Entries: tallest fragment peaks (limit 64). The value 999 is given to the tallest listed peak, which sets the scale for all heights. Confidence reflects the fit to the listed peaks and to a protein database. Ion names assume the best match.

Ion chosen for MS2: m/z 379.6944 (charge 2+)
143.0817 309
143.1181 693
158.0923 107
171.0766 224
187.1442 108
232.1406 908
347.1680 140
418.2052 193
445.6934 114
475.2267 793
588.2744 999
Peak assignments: 588.2744 is y_6; 232.1406 is y_2; 475.2267 is y_5; 143.1181 is a_2; 143.0817 is int. P(+15.99)G-CO; 171.0766 is int. P(+15.99)G; 418.2052 is y_4; 347.1680 is y_3; 158.0923 is y_1-NH3
Candidate sequences: {"GLP(+15.99)GADGR": "90%"}
Formula: C30H51N11O12
Mass error: +3.1 ppm
Share of listed intensity explained: 95%
Cleavages seen: 5 of 7
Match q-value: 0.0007
Protein match: Collagen type I alpha 2 chain (COL1A2, F6RTI8)
Organism: Equus caballus
Measured neutral mass: 757.374 Da

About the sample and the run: This sample is of Equus caballus origin. The study asks when and where functional adaptation happens in the energy-storing equine superficial digital flexor tendon during late development. Fascicles and interfascicular matrix were laser-captured from tendons of horses grouped by age, from foetus through non-weight-bearing newborns to 1–2 years, and analysed by label-free proteomics. Conditions of this sample: material: superficial digital flexor tendon fascicles; time: 0-1 month. Digestion protease: trypsin. Source instrument: Q Exactive.